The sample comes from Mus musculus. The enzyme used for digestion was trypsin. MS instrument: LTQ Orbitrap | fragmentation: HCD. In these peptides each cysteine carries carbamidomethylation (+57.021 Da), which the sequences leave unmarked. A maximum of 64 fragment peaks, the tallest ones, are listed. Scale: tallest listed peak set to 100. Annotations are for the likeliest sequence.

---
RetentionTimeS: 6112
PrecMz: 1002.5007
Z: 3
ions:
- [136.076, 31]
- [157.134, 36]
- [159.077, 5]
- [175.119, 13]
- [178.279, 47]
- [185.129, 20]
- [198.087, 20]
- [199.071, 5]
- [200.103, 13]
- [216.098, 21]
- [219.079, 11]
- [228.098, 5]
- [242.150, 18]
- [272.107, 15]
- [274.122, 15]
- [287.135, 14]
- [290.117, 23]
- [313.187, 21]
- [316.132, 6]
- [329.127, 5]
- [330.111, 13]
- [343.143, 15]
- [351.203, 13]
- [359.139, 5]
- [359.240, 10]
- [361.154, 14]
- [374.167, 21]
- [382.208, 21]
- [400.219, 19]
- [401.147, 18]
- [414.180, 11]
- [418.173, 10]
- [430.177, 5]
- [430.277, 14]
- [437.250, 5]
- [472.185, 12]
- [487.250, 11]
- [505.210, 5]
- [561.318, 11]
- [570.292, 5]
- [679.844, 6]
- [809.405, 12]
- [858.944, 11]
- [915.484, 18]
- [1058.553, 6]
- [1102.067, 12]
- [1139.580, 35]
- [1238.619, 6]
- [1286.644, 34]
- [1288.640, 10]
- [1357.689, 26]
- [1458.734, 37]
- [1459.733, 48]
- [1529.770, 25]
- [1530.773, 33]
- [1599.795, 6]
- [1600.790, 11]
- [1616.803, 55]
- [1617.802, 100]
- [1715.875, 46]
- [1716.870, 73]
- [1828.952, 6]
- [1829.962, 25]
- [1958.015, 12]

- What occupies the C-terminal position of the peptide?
  It is arginine (R).

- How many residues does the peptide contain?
  Number of residues: 27.

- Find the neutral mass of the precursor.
  First m/z − 1.00728, then × 3: 3004.480 Da.

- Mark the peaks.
  175.119 = y1 +R; 359.240 = y3 +LA; 430.277 = y4 +A; 561.318 = y5 +M; 915.484 = y6 +K(bio); 1139.580 = y8 +HS; 570.292 = y8++; 1286.644 = y9 +F; 1357.689 = y10 +A; 1458.734 = y11 +T; 1529.770 = y12 +A; 1616.803 = y13 +S; 1715.875 = y14 +V; 1828.952 = y15 +I; 185.129 = b2 +AL; 313.187 = b3 +Q; 400.219 = b4 +S; 382.208 = b4-H2O; 157.134 = a2; 272.107 = int(SMA-H2O); 274.122 = int(MAA); 287.135 = int(SAQ); 290.117 = int(SMA); 361.154 = int(SMAA); 374.167 = int(SSAQ); 418.173 = int(QSMA); 1459.733 = y11 iso1; 1530.773 = y12 iso1; 1617.802 = y13 iso1; 1716.870 = y14 iso1

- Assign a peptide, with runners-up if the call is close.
  ALQSMAAMSSAQIVSATAFHSK(bio)MALAR
Est. probability: 90%
Could also be: none found

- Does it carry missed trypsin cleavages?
  Count: 0.